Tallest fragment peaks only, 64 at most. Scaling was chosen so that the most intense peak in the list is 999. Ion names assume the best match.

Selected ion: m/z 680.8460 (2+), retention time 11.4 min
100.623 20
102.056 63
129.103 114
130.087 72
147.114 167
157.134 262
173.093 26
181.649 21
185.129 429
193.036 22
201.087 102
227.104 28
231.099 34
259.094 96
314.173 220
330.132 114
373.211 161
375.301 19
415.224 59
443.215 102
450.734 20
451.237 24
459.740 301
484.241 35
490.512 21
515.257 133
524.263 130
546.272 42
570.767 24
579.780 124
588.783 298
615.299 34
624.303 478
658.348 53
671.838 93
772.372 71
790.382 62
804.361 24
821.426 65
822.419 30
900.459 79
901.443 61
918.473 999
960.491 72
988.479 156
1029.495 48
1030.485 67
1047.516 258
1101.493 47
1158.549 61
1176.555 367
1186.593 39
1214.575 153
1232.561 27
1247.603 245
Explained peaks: y1 at 147.11, y3 at 373.21, y6 at 821.43, y7 at 918.47, y7(2+) at 459.74, y8 at 1047.52, y8(2+) at 524.26, y9 at 1176.56, y9(2+) at 588.78, y10 at 1247.60, y10(2+) at 624.30, b2 at 185.13, b3 at 314.17, b4 at 443.22, b8 at 988.48, b10 at 1214.58, y1-H2O at 129.10, y1-NH3 at 130.09, y4-H2O at 484.24, y7-H2O at 900.46, y7-NH3 at 901.44, y7-H2O(2+) at 450.73, y8-NH3 at 1030.49, y8-H2O(2+) at 515.26, y9-H2O at 1158.55, y9-H2O(2+) at 579.78, y10-H2O(2+) at 615.30, a2 at 157.13, a4 at 415.22, precursor-H2O(2+) at 671.84, internal AE-CO at 173.09, internal AE at 201.09, internal EP at 227.10, internal EE-CO at 231.10, internal EE at 259.09, internal AEE at 330.13, internal EPYR at 546.27, internal PYREPE at 772.37, imm(E) at 102.06
Matches:
1. IAEEPYREPEK, probability 0.99
Matched intensity: 92%
Bond coverage: 7 of 10
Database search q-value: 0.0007
Source protein: Uncharacterized 2Fe-2 and 4Fe-4S clusters-containing protein, contains DUF4445 domain (SAMN02745219_02136, A0A1M6HWW1)
Position in protein: 363-373
Precursor neutral mass: 1359.677 Da
Specificity: one end was not made by the enzyme
Stretches of unproven order: Y6-E8, P9-E10

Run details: The specimen is from Desulfofundulus sp. TPOSR. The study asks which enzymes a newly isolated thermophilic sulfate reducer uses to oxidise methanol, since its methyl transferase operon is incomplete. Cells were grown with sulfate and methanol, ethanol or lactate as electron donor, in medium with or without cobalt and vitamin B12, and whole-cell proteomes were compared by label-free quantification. Conditions of this sample: strain: TPOSR (DSM 110707); genome: GCF_011393055.1; material: cells; treatment: methanol (20 mM) as electron donor; time: mid-exponential phase. Digestion enzyme: trypsin. Tandem mass spectra were obtained on Orbitrap Exploris 480 by means of HCD fragmentation.